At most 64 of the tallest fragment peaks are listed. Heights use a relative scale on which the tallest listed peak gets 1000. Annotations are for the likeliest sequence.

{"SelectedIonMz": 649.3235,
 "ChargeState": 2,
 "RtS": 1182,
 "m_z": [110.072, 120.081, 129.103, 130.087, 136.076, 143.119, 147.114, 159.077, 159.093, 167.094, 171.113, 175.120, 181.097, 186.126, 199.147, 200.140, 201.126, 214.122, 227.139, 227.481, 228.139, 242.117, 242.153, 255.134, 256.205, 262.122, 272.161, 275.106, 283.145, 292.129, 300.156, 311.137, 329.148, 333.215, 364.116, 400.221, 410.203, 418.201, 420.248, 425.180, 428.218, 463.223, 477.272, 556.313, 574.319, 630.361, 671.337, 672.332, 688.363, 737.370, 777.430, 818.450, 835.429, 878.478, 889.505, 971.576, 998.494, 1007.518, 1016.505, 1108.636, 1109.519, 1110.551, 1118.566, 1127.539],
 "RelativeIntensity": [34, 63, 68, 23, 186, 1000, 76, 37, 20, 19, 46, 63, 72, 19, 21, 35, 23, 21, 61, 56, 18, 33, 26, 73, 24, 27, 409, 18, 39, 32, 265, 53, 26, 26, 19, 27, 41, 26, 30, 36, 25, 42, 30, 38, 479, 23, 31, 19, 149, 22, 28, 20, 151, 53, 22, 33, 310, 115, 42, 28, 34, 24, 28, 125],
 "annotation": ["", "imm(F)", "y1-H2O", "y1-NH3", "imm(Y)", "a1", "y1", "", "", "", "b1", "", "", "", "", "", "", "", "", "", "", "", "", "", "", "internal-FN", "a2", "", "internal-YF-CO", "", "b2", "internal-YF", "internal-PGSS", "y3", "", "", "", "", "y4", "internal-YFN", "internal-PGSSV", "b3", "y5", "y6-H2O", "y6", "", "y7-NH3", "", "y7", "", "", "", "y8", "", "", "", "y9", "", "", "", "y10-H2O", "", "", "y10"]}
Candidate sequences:
#1 [Carbamidomethyl]-LEYFNPGSSVK | probable
Modified residues: carbamidomethylation on the N-terminus
Calculated monoisotopic mass: 1296.6350 Da
Matched intensity: 75%
Cleavages seen: 9 of 10
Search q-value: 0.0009
Residues the ladder does not order: S9-V10

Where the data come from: Digestion enzyme: trypsin. The peptide ions were fragmented by HCD; the mass spectrometer was Q Exactive HF.